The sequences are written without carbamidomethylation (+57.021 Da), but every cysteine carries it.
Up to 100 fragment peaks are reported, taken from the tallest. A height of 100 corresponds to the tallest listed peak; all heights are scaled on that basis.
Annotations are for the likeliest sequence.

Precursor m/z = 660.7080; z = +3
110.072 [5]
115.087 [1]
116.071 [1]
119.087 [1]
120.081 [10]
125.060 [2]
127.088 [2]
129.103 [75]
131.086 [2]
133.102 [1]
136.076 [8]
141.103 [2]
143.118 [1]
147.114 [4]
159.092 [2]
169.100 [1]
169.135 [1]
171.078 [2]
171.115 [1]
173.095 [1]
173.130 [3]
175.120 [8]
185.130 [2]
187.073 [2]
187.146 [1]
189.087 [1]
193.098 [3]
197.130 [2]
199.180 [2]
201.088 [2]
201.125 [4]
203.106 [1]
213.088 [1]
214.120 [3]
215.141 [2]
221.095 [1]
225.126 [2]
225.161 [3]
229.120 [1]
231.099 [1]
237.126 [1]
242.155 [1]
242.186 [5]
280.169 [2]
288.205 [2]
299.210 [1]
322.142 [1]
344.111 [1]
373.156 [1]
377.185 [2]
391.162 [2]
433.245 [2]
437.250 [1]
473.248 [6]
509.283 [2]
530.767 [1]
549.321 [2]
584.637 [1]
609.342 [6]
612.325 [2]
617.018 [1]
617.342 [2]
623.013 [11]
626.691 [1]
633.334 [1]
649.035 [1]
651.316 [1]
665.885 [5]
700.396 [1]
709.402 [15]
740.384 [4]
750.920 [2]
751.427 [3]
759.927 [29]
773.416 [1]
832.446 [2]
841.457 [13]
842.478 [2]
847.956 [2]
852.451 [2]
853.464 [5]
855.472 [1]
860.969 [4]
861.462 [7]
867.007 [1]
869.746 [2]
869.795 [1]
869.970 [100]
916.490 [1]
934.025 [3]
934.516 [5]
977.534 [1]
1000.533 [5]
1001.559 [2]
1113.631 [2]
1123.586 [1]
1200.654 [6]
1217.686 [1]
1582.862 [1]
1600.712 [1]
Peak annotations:
* 175.120 = y1
* 473.248 = y4
* 237.126 = y4++
* 509.283 = y8++
* 1217.686 = y10
* 609.342 = y10++
* 665.885 = y11++
* 709.402 = y12++
* 759.927 = y13++
* 841.457 = y14++
* 869.970 = y15++
* 934.025 = y16++
* 623.013 = y16+++
* 242.186 = b2
* 299.210 = b3
* 612.325 = y5-NH3
* 740.384 = y6-NH3
* 853.464 = y7-NH3
* 1000.533 = y8-NH3
* 1113.631 = y9-NH3
* 1200.654 = y10-NH3
* 700.396 = y12-H2O++
* 750.920 = y13-H2O++
* 860.969 = y15-H2O++
* 861.462 = y15-NH3++
* 225.161 = b2-NH3
* 141.103 = b3-H2O++
* 633.334 = b6-NH3
* 832.446 = b8-H2O
* 171.078 = int(TS-H2O)
* 173.130 = int(SL-CO)
* 189.087 = int(TS)
* 193.098 = int(GY-CO)
* 201.125 = int(SL)
* 221.095 = int(GY)
* 322.142 = int(GYT)
* 120.081 = imm. F
* 136.076 = imm. Y
* 751.427 = y13-H2O++ iso1
Possible peptides:
#1 LKGYTSLSLFLQRPNSR (0.99)
Modified residues: none | Precursor mass error: +3.5 ppm | Backbone bonds with an ion: 10 of 16 | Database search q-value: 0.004 | Protein match: Laminin subunit alpha-3 (LAMA3, Q16787) | Residues: 2410-2426 | Precursor neutral mass: 1979.102 Da | Cleavage: one end was not made by the enzyme | Residues whose order the peaks leave open: S8-L9, F10-R13, P14-S16

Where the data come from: This one is from Homo sapiens. The study asks how the expression level of the dominant keratin 14 R125P mutation, which causes epidermolysis bullosa simplex, reshapes the adhesome and matrisome. Integrin adhesion complexes were isolated from isogenic human keratinocyte lines expressing defined ratios of wild-type and mutant K14 and quantified by label-free spectral-count proteomics. Experimental condition: material: integrin adhesion complexes from keratinocytes; time: 72 h culture; extract: DTBP-crosslinked integrin adhesion complex isolation, in-gel trypsin digestion. The digest was prepared with trypsin. MS used: Q Exactive HF.